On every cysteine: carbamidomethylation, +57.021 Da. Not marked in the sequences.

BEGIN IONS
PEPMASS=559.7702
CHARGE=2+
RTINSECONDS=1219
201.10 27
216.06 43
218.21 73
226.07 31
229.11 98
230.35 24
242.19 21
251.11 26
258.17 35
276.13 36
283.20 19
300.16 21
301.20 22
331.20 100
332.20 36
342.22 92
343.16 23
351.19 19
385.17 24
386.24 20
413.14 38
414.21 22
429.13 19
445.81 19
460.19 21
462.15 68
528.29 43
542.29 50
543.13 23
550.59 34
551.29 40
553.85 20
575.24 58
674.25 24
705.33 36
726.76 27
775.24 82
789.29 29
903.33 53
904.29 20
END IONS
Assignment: NTNDVIGEEK
Probability: 99%
Other candidates: none
Formula: C45H75N13O20
Theoretical neutral mass: 1117.5251 Da
Explained intensity: 24%
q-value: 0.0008
Protein match: Putative toxin YopC (yopC, O31935)
Observed mass: 1117.526 Da
Order not shown by the fragments: N1-T2, G7-E8, E9-K10
Fragment annotation:
- b2, 216.06
- y2, 276.13
- y4, 462.15
- precursor-H2O 2+, 550.59
- y5, 575.24
- y6, 674.25
- y7, 789.29
- y8, 903.33
- y8 M+1, 904.29

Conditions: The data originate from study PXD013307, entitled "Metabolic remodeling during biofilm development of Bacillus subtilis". The sample is from Bacillus subtilis subsp. subtilis NCIB 3610 = ATCC 6051 = DSM 10. The sample: strain: NCIB 3610; material: pellicle biofilm cells; time: 32 h. The digesting enzyme was trypsin. Ion dissociation was performed by HCD. MS2 resolution: low (0.5 m/z tolerance).